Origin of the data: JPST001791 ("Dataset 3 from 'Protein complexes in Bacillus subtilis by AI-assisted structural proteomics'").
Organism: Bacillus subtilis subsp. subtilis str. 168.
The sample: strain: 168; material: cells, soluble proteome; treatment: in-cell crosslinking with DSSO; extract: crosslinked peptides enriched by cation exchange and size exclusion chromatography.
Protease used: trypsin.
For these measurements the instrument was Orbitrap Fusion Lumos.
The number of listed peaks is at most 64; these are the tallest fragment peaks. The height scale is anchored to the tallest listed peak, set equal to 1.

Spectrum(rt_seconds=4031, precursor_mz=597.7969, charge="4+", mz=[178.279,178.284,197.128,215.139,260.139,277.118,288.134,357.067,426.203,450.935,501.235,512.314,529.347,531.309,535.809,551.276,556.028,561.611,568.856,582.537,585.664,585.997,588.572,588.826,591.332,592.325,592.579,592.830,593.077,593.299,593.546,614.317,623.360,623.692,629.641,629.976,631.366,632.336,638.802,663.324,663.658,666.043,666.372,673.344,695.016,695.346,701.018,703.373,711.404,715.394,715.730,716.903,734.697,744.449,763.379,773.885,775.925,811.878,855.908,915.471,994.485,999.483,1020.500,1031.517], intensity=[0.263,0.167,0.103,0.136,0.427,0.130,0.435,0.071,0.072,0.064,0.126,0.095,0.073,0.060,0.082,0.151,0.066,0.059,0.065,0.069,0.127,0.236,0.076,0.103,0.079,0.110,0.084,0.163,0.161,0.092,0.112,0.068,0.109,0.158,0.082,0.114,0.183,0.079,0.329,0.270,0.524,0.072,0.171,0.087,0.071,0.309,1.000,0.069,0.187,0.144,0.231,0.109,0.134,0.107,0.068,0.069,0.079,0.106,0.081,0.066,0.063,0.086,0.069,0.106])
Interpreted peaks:
915.471	y8
561.611	y15^3+
629.641	y17^3+
994.485	y18^2+
663.324	y18^3+
701.018	y19^3+
288.134	b2
260.139	a2
593.299	parent-H2O^4+
593.546	parent-NH3^4+
629.976	y17^3+ M+1
663.658	y18^3+ M+1
Proposed sequence: TWLTGFHSVEESVSHSVNMIK, 90%
Modifications: none | Theoretical neutral mass: 2387.1580 Da | Intensity explained: 34% | Source protein: Putative carbonic anhydrase YvdA (yvdA, O06983) | Position in protein: 138-158 | Protein's organism: Bacillus subtilis | Measured neutral mass: 2387.158 Da | Order not shown by the fragments: T1-W2, G5-F6, H7-V13, S14-K21